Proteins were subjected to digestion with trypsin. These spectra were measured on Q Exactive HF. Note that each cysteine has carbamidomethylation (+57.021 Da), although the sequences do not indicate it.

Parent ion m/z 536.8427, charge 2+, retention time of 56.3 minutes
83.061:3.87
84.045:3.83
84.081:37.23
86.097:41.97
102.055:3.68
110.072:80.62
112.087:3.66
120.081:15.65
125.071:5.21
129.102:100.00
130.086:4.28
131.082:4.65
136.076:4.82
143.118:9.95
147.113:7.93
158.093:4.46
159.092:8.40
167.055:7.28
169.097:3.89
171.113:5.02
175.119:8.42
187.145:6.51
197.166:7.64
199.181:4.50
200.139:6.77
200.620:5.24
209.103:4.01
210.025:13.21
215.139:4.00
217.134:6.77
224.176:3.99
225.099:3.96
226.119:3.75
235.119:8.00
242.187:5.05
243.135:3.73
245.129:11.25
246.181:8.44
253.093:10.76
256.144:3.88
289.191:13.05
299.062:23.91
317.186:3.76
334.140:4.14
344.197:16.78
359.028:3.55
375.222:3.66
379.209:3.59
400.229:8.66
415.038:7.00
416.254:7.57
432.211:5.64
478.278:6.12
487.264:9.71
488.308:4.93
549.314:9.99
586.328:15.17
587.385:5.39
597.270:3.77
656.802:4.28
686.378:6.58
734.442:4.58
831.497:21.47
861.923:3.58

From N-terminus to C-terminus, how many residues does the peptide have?
It contains 9 residues.

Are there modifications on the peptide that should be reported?
No, none to report.

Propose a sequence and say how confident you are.
  KIPFVIEVK (0.99)

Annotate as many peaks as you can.
84.045 [imm(E-H2O)]; 84.081 [imm(K-NH3)]; 86.097 [imm(L/I)]; 102.055 [imm(E)]; 120.081 [imm(F)]; 129.102 [y1-H2O]; 130.086 [y1-NH3]; 147.113 [y1]; 224.176 [b2-H2O]; 242.187 [b2]; 246.181 [y2]; 375.222 [y3]; 416.254 [y7 2+]; 488.308 [y4]; 734.442 [y6]; 831.497 [y7]

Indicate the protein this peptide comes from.
Cadherin domain-containing protein (DPMN_047793, A0A9D4D9H9), residues 85 to 93; the same sequence is also encoded elsewhere (other genes: 1).

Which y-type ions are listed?
y1, y2, y3, y4, y6 and y7.

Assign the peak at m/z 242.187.
The peak at m/z 242.187 is b2: the first 2 residues (KI), charge 1+.